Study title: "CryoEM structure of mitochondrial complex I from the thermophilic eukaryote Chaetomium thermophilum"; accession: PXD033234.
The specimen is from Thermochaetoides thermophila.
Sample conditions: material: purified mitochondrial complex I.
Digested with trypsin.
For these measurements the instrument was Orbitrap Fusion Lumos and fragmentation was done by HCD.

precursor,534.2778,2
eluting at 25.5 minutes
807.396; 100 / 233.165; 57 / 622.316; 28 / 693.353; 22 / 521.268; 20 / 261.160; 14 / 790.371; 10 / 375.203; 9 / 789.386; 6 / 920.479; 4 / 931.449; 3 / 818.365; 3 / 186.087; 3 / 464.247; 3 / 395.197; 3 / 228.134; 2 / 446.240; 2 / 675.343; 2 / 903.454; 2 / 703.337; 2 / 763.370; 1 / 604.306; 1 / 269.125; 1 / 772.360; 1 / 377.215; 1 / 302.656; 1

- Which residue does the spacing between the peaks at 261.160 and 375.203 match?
  The two peaks differ by 114.043; this matches asparagine (N), residue mass 114.043.

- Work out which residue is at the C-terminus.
  R (arginine).

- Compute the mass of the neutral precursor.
  M = (m/z − 1.00728) × 2 = 1066.541 Da.

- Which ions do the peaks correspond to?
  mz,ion
807.396,y8
233.165,a2
622.316,y6
693.353,y7
521.268,y5
261.160,b2
790.371,y8-NH3
375.203,b3
789.386,y8-H2O
920.479,y9
186.087,NA internal
464.247,y4
395.197,y8-H2O++
228.134,IN internal
446.240,b4
675.343,y7-H2O
903.454,y9-NH3
604.306,b6
377.215,y3
302.656,y6-H2O++

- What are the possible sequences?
    FINATGSTTR | 99%

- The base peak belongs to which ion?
  m/z 807.396 = y8; the last 8 residues (NATGSTTR), charge 1+.

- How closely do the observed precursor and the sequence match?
  The theoretical m/z is 534.2776, which gives an error of +0.3 ppm.

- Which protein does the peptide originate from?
  D-lactate dehydrogenase (cytochrome) (CTHT_0073400, G0SHU4, Chaetomium thermophilum), residues 400 to 409.

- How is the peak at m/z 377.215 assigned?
  m/z 377.215 is y3: the last 3 residues (TTR), charge 1+.